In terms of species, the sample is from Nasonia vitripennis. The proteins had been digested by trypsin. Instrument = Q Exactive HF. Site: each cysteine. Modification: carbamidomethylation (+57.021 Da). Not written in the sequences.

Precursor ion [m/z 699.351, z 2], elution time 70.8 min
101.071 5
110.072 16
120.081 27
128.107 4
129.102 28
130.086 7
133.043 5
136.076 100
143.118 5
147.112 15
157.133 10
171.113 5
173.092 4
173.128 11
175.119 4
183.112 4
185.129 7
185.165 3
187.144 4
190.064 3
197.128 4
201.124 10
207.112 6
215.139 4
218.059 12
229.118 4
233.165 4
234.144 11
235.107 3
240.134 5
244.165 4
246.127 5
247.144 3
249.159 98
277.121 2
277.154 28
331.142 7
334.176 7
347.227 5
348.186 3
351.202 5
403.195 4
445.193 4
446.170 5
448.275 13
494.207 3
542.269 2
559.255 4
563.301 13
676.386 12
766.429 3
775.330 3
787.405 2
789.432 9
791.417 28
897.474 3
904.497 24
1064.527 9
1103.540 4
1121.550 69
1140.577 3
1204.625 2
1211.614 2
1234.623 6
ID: YLGCIDIDTLSK
Confidence: 99%
PTMs: only the fixed ones | Theoretical neutral mass: 1396.6908 Da | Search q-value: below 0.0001 | Protein: 26S proteasome non-ATPase regulatory subunit 13 (A0A7M7QNS7) | Residues: 187-198 | Species: Nasonia vitripennis | Neutral mass: 1396.687 Da | Residues the ladder does not order: none
Labelled peaks:
m/z 147.112: y1
m/z 234.144: y2
m/z 347.227: y3
m/z 448.275: y4
m/z 563.301: y5
m/z 676.386: y6
m/z 791.417: y7
m/z 904.497: y8
m/z 1064.527: y9
m/z 1121.550: y10
m/z 1234.623: y11
m/z 277.154: b2
m/z 334.176: b3
m/z 494.207: b4
m/z 129.102: y1-H2O
m/z 130.086: y1-NH3
m/z 1103.540: y10-H2O
m/z 249.159: a2
m/z 143.118: internal-LG-CO
m/z 171.113: internal-LG
m/z 173.128: internal-LS-CO
m/z 183.112: internal-LS-H2O
m/z 187.144: internal-TL-CO
m/z 190.064: internal-GC-CO
m/z 197.128: internal-TL-H2O
m/z 201.124: internal-LS
m/z 215.139: internal-TL
m/z 218.059: internal-GC
m/z 229.118: internal-ID
m/z 331.142: internal-LGC
m/z 445.193: internal-DIDT
m/z 446.170: internal-GCID
m/z 133.043: imm. C(cam)
m/z 136.076: imm. Y